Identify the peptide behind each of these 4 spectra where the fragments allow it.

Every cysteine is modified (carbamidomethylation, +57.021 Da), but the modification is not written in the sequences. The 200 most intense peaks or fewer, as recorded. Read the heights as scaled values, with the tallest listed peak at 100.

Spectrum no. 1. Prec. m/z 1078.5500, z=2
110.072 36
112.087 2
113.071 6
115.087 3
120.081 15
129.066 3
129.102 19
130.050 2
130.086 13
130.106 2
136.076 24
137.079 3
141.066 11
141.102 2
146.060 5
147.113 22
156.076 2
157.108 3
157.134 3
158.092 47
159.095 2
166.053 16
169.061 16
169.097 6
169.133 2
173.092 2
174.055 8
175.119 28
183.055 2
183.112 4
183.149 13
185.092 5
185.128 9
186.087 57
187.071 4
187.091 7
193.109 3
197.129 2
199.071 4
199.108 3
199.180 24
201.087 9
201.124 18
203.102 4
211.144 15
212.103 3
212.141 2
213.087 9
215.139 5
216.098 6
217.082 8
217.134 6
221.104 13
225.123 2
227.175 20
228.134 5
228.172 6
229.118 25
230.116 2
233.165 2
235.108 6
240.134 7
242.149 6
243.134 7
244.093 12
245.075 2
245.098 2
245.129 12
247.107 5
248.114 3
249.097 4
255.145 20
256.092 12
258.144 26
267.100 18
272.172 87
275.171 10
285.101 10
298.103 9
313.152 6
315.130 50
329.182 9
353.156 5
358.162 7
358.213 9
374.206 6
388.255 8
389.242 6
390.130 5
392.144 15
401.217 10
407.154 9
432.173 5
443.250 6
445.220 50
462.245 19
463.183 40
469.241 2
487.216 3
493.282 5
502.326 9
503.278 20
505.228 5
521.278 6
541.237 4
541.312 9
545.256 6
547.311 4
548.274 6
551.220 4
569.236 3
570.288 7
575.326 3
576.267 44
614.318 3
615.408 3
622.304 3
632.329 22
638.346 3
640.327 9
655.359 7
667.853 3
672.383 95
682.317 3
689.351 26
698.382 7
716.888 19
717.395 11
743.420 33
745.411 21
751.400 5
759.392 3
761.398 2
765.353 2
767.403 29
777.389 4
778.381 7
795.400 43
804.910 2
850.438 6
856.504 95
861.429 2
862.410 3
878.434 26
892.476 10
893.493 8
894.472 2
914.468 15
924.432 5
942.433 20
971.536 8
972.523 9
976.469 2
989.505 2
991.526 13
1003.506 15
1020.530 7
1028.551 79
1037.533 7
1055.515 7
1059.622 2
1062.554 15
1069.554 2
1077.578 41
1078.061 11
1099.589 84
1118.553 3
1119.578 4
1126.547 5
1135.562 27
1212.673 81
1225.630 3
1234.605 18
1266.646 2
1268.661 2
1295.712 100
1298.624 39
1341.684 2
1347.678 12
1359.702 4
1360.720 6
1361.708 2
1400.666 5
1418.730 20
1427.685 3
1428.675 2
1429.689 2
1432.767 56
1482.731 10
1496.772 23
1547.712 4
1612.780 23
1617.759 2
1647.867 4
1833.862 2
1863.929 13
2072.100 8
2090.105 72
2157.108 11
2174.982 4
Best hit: unidentified

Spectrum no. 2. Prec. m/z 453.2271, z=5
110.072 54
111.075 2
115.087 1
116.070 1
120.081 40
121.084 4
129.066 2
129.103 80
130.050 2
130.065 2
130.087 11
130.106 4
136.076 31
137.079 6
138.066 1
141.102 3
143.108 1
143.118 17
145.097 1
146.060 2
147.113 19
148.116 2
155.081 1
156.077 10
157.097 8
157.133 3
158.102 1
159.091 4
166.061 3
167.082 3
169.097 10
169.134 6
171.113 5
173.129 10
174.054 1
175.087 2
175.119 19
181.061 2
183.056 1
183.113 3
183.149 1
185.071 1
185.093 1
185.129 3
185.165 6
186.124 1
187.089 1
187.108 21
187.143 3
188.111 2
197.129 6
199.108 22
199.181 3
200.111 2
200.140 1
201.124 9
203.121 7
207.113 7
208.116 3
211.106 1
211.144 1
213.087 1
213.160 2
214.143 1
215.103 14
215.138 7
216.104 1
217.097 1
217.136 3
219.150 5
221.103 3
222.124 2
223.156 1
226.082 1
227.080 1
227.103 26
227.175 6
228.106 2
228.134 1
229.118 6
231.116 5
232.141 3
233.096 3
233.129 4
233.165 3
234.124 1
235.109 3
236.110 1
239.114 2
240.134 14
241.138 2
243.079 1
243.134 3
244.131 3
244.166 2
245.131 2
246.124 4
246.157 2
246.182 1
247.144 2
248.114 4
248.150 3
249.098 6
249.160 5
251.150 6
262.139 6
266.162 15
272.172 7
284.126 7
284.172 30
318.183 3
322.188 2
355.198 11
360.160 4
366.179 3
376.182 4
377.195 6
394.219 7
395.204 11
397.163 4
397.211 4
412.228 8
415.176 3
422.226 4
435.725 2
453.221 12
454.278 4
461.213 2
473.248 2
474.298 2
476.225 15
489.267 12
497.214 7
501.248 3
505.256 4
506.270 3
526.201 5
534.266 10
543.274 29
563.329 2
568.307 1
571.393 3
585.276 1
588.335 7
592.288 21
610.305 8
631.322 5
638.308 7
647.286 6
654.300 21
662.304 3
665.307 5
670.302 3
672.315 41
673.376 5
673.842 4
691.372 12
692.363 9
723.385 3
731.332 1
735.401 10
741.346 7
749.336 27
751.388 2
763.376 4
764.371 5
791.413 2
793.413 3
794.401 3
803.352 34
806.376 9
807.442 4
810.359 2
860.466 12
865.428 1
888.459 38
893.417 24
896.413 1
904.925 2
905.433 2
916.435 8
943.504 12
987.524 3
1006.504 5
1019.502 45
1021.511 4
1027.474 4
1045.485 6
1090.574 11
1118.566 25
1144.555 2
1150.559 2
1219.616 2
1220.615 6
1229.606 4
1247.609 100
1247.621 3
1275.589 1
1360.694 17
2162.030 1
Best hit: VPEKPADLHMVEIMEMQHK
Certainty: firm
Runners-up: nothing close
Identified fragments:
110.072 immonium H
111.075 immonium H M+1
129.103 y1-H2O
130.087 y1-NH3
147.113 y1
148.116 y1 M+1
169.134 a2
197.129 b2
266.162 y2-H2O
284.126 internal-PAD
284.172 y2
355.198 internal-PEK
360.160 internal-MVE
366.179 internal-DLH
394.219 y3-H2O
395.204 y3-NH3
397.163 internal-MQH
397.211 internal-PADL
412.228 y3
534.266 internal-PADLH
543.274 y4
638.308 y10^2
654.300 y5-H2O
665.307 internal-PADLHM
672.315 y5
673.842 b12^2
763.376 y12^2
803.352 y6
896.413 y15-NH3^2
904.925 y15^2
905.433 y15^2 M+1
916.435 y7
987.524 b9
1027.474 y8-H2O
1045.485 y8
1090.574 a10
1118.566 b10
1144.555 y9
1275.589 y10

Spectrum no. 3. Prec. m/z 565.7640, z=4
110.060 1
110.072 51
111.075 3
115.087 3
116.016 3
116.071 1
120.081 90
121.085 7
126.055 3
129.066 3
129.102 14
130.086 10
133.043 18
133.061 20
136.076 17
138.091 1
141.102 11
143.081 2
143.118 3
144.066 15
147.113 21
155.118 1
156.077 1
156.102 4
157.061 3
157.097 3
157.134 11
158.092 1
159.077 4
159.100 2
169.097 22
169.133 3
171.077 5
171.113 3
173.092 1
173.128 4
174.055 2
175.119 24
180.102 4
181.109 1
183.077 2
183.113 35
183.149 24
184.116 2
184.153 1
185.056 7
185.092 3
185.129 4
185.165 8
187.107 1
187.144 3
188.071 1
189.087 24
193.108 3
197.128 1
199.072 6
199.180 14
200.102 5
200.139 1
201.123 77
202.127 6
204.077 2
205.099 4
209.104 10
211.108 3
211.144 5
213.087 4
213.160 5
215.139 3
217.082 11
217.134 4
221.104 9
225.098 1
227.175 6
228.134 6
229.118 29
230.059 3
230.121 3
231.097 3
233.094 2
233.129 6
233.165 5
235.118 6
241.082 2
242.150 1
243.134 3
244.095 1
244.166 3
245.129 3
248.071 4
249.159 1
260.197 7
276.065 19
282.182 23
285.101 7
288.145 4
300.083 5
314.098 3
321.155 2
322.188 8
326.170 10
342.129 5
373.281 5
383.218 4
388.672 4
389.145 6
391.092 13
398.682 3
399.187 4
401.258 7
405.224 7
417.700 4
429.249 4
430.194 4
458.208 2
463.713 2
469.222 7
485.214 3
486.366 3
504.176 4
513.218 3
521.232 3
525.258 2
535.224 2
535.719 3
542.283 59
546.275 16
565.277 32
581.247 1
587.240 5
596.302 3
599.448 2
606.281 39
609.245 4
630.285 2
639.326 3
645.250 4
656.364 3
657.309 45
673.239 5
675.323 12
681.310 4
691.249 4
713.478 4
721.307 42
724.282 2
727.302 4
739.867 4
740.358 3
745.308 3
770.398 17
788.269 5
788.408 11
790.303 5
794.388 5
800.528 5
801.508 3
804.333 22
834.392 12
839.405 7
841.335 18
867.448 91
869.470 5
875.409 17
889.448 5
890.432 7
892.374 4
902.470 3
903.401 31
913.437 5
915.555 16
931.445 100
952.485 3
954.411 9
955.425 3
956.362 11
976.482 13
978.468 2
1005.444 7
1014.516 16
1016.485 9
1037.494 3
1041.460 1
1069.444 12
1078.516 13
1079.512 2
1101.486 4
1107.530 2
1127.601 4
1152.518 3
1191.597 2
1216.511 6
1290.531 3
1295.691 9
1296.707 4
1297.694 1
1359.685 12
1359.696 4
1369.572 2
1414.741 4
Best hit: LDCDLM[Oxidation]HPALFPIDHM[Oxidation]FR
Certainty: firm
Runners-up: nothing close
Identified fragments:
110.072 immonium H
111.075 immonium H M+1
120.081 immonium F
121.085 immonium F M+1
133.043 immonium C(cam)
158.092 y1-NH3
175.119 y1
201.123 a2
202.127 a2 M+1
211.108 b2-H2O
229.118 b2
230.121 b2 M+1
235.118 y3^2
282.182 internal-PAL
322.188 y2
326.170 internal-PID
389.145 b3
391.092 internal-DCD
405.224 y3-CH4SO
417.700 y6^2
429.249 internal-PALF
469.222 y3
504.176 b4
535.224 b9^2
542.283 y4-CH4SO
596.302 y9^2
606.281 y4
657.309 y5-CH4SO
721.307 y5
739.867 y12-H2O^2
740.358 y12-NH3^2
770.398 y6-CH4SO
834.392 y6
867.448 y7-CH4SO
913.437 y7-H2O
931.445 y7
1005.444 b9-CH4SO
1014.516 y8-CH4SO
1069.444 b9
1078.516 y8
1079.512 y8 M+1
1127.601 y9-CH4SO
1191.597 y9
1295.691 y11-CH4SO
1359.685 y11

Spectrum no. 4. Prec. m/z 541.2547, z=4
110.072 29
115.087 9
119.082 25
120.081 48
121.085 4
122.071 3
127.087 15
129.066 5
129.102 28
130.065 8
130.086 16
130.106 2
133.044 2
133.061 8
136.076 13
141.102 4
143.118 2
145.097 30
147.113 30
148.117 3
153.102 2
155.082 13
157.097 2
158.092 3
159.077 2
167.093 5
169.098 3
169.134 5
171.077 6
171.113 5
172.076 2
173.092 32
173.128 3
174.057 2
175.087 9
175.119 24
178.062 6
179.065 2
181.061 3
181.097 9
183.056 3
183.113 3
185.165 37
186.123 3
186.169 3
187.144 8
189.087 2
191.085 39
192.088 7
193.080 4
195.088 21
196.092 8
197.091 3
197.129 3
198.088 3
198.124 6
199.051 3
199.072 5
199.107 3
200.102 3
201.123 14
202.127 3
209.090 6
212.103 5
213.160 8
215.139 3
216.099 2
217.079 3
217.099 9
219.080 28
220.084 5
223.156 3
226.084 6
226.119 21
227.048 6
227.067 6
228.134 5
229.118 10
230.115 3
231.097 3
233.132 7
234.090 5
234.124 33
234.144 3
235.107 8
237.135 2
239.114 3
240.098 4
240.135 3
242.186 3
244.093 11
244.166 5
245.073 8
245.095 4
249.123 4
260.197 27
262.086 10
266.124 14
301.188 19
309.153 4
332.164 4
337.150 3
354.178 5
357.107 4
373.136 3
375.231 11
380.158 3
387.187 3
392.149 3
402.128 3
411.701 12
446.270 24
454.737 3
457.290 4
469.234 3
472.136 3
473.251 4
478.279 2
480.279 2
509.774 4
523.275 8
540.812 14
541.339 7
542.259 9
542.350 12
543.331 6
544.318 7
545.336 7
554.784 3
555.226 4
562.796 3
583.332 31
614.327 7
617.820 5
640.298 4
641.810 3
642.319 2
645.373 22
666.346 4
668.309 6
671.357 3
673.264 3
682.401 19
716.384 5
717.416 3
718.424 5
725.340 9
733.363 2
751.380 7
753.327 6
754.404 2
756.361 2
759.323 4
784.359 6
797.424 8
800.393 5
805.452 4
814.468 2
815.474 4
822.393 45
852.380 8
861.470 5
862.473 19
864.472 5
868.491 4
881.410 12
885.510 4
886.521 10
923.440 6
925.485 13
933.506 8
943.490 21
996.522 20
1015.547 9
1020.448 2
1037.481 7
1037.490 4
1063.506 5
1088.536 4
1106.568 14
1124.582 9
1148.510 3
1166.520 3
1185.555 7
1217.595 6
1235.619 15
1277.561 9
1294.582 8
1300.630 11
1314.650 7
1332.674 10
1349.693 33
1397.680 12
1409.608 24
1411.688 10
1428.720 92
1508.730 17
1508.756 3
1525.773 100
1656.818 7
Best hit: NFEDMPPSRPGSSDTSGRPK
Certainty: good
Runners-up: nothing close
Identified fragments:
120.081 immonium F
121.085 immonium F M+1
129.102 y1-H2O
130.086 y1-NH3
130.106 y1-H2O M+1
147.113 y1
148.117 y1 M+1
153.102 y4^3
234.124 a2
244.166 y2
392.149 internal-FED
457.290 y4
544.318 y5
645.373 y6
759.323 b14^2
1088.536 y11
1314.650 y13-NH3
1411.688 y14-NH3
1428.720 y14
1508.756 y15-NH3
1525.773 y15
1656.818 y16

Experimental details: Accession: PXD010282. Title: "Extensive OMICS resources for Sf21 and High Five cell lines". The study covers Spodoptera frugiperda and Trichoplusia ni. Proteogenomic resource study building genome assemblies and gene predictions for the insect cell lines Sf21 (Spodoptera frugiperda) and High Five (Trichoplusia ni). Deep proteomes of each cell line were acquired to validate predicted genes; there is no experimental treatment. The sample was digested using trypsin. These are deconvoluted peaks, so an ion of higher charge, the precursor included, can appear at its 1+ m/z.